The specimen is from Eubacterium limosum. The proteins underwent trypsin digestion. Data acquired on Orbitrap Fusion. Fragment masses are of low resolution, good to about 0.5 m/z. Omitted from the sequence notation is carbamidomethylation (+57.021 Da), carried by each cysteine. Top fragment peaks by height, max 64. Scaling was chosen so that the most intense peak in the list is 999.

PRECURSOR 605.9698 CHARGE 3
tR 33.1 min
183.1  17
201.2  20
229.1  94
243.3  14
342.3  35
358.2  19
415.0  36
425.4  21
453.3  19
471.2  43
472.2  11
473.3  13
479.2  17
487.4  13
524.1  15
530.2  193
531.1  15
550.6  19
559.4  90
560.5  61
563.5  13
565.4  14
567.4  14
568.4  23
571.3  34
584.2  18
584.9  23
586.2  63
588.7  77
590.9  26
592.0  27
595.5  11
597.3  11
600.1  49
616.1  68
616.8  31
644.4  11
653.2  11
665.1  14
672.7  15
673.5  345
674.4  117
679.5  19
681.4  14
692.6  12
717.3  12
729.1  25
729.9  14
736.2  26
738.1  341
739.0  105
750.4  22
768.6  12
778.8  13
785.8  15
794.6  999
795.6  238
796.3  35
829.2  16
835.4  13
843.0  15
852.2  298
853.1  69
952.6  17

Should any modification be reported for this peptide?
Negative.

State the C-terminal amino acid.
Lysine, i.e. K.

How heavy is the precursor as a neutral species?
1814.888 Da = 3 × (m/z − 1.00728).

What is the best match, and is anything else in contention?
IDLEDICEFHAVLNK - confident, 99%

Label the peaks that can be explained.
415.0 = y7²⁺ | 616.1 = y10²⁺ | 673.5 = y11²⁺ | 738.1 = y12²⁺ | 794.6 = y13²⁺ | 530.2 = y13³⁺ | 852.2 = y14²⁺ | 229.1 = b2 | 342.3 = b3 | 471.2 = b4 | 586.2 = b5 | 559.4 = y9²⁺ or b9-H2O²⁺ | 600.1 = precursor-H2O³⁺ | 472.2 = b4 M+1

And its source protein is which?
Uncharacterized protein (B2M23_20775, A0AAC9QY21), residues 17 to 31 (other genes whose proteins hold it: 1).

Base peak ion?
The peak at m/z 794.6 comes from y13²⁺, that is, the last 13 residues (LEDICEFHAVLNK), charge 2+.